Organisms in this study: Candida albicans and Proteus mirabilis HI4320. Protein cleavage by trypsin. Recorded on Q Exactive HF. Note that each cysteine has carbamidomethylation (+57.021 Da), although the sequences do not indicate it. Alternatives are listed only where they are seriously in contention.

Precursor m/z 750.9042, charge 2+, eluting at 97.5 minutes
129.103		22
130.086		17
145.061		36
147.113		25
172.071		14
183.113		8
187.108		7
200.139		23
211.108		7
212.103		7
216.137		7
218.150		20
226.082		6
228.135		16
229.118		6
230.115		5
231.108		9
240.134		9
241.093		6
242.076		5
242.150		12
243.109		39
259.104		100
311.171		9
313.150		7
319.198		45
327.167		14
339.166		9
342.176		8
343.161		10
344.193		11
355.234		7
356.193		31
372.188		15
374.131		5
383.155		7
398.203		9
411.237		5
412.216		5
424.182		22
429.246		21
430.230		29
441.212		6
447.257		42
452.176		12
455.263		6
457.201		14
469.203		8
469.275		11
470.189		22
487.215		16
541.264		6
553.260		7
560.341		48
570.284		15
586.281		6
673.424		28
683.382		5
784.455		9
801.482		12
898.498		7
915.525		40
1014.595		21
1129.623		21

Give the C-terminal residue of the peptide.
The residue is lysine (K).

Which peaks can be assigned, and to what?
- 147.113: y1 +K
- 218.150: y2 +A
- 319.198: y3 +T
- 447.257: y4 +Q
- 560.341: y5 +L
- 673.424: y6 +L
- 801.482: y7 +Q
- 915.525: y8 +N
- 1014.595: y9 +V
- 1129.623: y10 +D
- 145.061: b2 +SG
- 259.104: b3 +N
- 372.188: b4 +L
- 487.215: b5 +D
- 586.281: b6 +V
- 129.103: y1-H2O
- 130.086: y1-NH3
- 200.139: y2-H2O
- 429.246: y4-H2O
- 430.230: y4-NH3
- 784.455: y7-NH3
- 898.498: y8-NH3
- 241.093: b3-H2O
- 242.076: b3-NH3
- 469.203: b5-H2O
- 470.189: b5-NH3
- 231.108: a3
- 344.193: a4
- 172.071: internal GN
- 212.103: internal QT-H2O
- 228.135: internal NL
- 229.118: internal LD
- 230.115: internal QT
- 242.150: internal QL
- 243.109: internal NQ
- 342.176: internal VNQ
- 343.161: internal NLD
- 355.234: internal QLL
- 356.193: internal NQL
- 455.263: internal VNQL
- 457.201: internal DVNQ
- 469.275: internal NQLL

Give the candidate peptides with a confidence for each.
SGNLDVNQLLQTAK
Estimated probability: 99%

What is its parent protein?
Pantothenate synthetase (panC, B4EUD2, Proteus mirabilis), residues 217 to 230.

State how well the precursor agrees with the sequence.
By calculation the m/z is 750.9045, which means an error of -0.3 ppm.

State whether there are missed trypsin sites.
No, none.